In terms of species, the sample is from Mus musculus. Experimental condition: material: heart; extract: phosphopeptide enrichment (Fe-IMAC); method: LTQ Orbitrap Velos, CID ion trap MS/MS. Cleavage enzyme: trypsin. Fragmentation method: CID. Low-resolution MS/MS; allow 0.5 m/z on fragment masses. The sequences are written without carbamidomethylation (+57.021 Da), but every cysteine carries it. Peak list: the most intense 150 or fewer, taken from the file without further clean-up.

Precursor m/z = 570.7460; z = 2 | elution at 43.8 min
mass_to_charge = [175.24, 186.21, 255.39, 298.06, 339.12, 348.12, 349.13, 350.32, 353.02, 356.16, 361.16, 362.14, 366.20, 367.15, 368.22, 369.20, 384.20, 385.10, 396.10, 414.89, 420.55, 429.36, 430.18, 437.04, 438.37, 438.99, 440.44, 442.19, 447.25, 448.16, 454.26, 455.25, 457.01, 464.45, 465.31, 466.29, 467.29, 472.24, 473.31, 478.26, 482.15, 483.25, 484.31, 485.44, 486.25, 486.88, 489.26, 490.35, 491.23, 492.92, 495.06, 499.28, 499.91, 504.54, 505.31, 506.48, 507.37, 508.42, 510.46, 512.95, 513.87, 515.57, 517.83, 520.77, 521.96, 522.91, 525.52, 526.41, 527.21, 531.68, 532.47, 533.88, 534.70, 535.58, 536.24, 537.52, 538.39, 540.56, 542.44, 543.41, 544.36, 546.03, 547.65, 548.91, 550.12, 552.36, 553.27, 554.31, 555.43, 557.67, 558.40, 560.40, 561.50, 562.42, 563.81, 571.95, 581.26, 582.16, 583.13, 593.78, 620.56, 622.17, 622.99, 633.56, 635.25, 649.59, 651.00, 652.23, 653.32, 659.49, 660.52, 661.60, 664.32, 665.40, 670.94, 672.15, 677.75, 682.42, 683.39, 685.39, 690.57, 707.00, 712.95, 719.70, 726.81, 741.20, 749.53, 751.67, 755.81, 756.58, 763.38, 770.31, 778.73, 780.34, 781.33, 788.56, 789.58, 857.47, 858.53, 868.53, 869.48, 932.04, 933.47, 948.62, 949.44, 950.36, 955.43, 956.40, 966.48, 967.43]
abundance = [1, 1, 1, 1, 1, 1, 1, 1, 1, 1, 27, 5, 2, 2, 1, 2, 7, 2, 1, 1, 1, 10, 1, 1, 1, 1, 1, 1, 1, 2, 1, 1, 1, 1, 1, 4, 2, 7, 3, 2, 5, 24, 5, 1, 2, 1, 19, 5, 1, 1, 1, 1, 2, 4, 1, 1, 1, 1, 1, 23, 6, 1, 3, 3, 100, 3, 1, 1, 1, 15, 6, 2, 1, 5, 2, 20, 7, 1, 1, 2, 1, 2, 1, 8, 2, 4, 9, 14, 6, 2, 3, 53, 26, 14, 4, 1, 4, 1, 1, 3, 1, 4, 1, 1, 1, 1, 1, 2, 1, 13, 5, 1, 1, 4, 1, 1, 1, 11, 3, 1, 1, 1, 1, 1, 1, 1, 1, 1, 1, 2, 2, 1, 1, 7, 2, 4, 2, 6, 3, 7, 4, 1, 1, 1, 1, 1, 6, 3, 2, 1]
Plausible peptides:
1) ANS(ph)EVAQWR [confident]
Elemental formula: C45H70N15O18P; Monoisotopic mass: 1139.4761 Da; Precursor mass error: +1.2 ppm; Intensity explained: 63%; Cleavages seen: 7 of 8
Ion assignments: 361.16 y2, 489.26 y3, 560.40 y4, 659.49 y5, 788.56 y6, 955.43 y7, 478.26 y7++, 482.15 b4, 581.26 b5, 780.34 b7, 966.48 b8, 472.24 y3-NH3, 857.47 y7-H3PO4, 429.36 y7-H3PO4++, 486.25 y8-H3PO4++, 384.20 b4-H3PO4, 483.25 b5-H3PO4, 554.31 b6-H3PO4, 682.42 b7-H3PO4, 868.53 b8-H3PO4, 553.27 a5, 521.96 precursor-H3PO4++, 362.14 y2 M+1, 385.10 b4-H3PO4 M+1, 473.31 y3-NH3 M+1, 484.31 b5-H3PO4 M+1, 490.35 y3 M+1, 555.43 b6-H3PO4 M+1, 561.50 y4 M+1, 582.16 b5 M+1, 660.52 y5 M+1, 683.39 b7-H3PO4 M+1, 781.33 b7 M+1, 789.58 y6 M+1, 858.53 y7-H3PO4 M+1, 869.48 b8-H3PO4 M+1, 956.40 y7 M+1, 967.43 b8 M+1